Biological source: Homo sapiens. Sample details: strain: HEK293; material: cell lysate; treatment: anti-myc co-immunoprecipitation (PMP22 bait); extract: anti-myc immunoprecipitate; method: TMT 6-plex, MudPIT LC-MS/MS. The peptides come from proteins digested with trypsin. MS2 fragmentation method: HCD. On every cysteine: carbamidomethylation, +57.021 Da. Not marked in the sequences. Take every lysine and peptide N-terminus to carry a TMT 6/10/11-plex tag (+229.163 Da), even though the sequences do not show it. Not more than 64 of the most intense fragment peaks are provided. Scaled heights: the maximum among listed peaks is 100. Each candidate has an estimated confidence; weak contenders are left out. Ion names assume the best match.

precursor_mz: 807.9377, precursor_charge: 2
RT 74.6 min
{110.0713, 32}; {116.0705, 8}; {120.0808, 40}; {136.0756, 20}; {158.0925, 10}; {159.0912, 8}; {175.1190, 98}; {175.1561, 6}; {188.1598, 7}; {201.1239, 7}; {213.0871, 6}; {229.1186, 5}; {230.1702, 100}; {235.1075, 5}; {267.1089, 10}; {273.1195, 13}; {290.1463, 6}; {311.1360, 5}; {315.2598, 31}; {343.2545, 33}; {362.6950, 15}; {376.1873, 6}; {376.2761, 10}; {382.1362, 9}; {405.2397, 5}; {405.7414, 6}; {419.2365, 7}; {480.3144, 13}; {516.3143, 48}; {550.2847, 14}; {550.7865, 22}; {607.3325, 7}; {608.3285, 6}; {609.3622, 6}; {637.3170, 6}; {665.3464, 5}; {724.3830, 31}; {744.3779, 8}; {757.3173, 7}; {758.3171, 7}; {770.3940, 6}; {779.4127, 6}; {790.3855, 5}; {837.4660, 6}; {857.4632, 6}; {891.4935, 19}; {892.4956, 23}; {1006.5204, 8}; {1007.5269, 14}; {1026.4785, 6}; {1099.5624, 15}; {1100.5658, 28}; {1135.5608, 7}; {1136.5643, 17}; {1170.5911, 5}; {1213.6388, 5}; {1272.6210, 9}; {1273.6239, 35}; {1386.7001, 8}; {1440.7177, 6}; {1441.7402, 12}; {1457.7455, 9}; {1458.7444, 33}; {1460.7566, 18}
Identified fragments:
110.0713	Imm-H
120.0808	Imm-F
158.0925	y(1)-NH3
175.1190	y(1)
201.1239	internal DI-CO
229.1186	internal DI
230.1702	tag ion
267.1089	internal HE
273.1195	y(2)-NH3
290.1463	y(2)
315.2598	a(1)
343.2545	b(1)
376.1873	internal DIF
382.1362	internal HED
419.2365	b(5)++
480.3144	b(2)
516.3143	y(4)
550.2847	b(7)++
609.3622	b(3)
724.3830	b(4)
837.4660	b(5)
891.4935	y(7)
1006.5204	y(8)
1099.5624	b(7)
1135.5608	y(9)
1272.6210	y(10)
Suggested sequence: IHEDIFDIIDR (0.99)
Mods: only the fixed ones
Elemental formula: C70[13C]4H116N17[15N]O22
Bonds covered: 8 of 10